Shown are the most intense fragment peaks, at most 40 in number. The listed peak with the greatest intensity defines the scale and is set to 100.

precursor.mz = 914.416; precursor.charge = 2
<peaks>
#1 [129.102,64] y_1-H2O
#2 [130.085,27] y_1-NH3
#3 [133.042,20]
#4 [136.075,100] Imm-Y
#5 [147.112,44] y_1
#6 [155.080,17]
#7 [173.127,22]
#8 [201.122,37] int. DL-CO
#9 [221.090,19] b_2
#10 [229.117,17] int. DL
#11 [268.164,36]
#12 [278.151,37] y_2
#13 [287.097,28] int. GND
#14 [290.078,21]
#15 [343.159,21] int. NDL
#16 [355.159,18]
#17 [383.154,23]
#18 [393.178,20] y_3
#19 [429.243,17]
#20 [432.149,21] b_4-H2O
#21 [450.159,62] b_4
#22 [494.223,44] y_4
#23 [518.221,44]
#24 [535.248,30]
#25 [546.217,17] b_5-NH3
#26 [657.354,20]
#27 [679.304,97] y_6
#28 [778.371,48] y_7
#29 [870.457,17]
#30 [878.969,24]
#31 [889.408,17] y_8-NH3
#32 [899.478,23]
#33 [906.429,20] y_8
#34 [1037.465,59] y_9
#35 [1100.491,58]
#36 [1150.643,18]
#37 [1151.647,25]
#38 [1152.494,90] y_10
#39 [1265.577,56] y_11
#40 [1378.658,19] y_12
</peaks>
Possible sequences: {"YGNDLLDMQVGQTDMK": "99%"}
PTMs: none
Formula: C76H122N20O28S2
Explained intensity: 69%
Cleavages seen: 12 of 15
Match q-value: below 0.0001
Protein match: Vitellogenin domain-containing protein (apobb.1, A0A671W882)
Location: 1162-1177
Measured neutral mass: 1826.817 Da
Order not shown by the fragments: Y1-G2, N3-D4, G11-Q12

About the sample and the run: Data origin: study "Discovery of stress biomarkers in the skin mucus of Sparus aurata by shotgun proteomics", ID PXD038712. The sample material stems from Sparus aurata. Conditions of this sample: material: skin mucus; treatment: hypoxia. The enzyme used for digestion was trypsin. Instrument: Q Exactive.